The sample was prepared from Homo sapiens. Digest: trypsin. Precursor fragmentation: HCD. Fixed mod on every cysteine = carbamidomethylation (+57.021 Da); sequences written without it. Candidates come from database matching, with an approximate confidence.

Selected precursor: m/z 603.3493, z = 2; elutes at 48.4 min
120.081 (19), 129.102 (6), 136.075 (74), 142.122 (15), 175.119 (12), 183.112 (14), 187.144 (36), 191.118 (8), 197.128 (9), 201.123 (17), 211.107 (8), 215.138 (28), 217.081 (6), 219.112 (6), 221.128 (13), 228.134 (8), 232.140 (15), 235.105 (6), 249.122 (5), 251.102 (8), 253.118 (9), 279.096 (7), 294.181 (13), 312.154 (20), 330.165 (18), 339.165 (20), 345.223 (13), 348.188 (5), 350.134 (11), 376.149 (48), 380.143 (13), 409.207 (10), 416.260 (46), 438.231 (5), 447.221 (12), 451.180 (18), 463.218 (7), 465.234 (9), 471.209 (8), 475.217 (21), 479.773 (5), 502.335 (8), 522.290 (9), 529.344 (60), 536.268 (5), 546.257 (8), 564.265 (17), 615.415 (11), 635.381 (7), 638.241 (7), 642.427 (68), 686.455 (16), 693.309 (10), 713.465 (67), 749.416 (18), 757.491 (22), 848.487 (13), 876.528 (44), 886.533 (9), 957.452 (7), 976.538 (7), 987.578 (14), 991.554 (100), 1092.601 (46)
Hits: {"ITDYALIAIGR": 0.99}
Modified residues: none
Error: +2.1 ppm
Backbone bonds with an ion: 10 of 10
From protein: F-box/LRR-repeat protein 17 (FBXL17, Q9UF56)
Location: 604-614
Observed mass: 1204.684 Da
Order not fixed by the main ion series: none
Explained peaks:
120.081 19 ?
129.102 6 ?
136.075 74 imm Y
142.122 15 ?
175.119 12 y1
183.112 14 ?
187.144 36 a2
191.118 8 ?
197.128 9 b2-H2O
201.123 17 ?
211.107 8 ?
215.138 28 b2
217.081 6 int TD
219.112 6 ?
221.128 13 ?
228.134 8 ?
232.140 15 y2
235.105 6 int YA
249.122 5 ?
251.102 8 int DY-CO
253.118 9 ?
279.096 7 int DY
294.181 13 ?
312.154 20 b3-H2O
330.165 18 b3
339.165 20 ?
345.223 13 y3
348.188 5 int YAL
350.134 11 int DYA
376.149 48 ?
380.143 13 int TDY
409.207 10 ?
416.260 46 y4
438.231 5 ?
447.221 12 ?
451.180 18 int TDYA
463.218 7 int DYAL
465.234 9 ?
471.209 8 ?
475.217 21 b4-H2O
479.773 5 ?
502.335 8 ?
522.290 9 ?
529.344 60 y5
536.268 5 a5
546.257 8 b5-H2O
564.265 17 b5
615.415 11 ?
635.381 7 ?
638.241 7 ?
642.427 68 y6
686.455 16 ?
693.309 10 ?
713.465 67 y7
749.416 18 ?
757.491 22 ?
848.487 13 ?
876.528 44 y8
886.533 9 ?
957.452 7 ?
976.538 7 ?
987.578 14 ?
991.554 100 y9
1092.601 46 y10
Likely co-fragmented peptide: EVQVNLIDFK (2+, m/z 602.83): y2 294.181; y3 409.207; y4 522.290; y6 749.416; y7 848.487; y8 976.538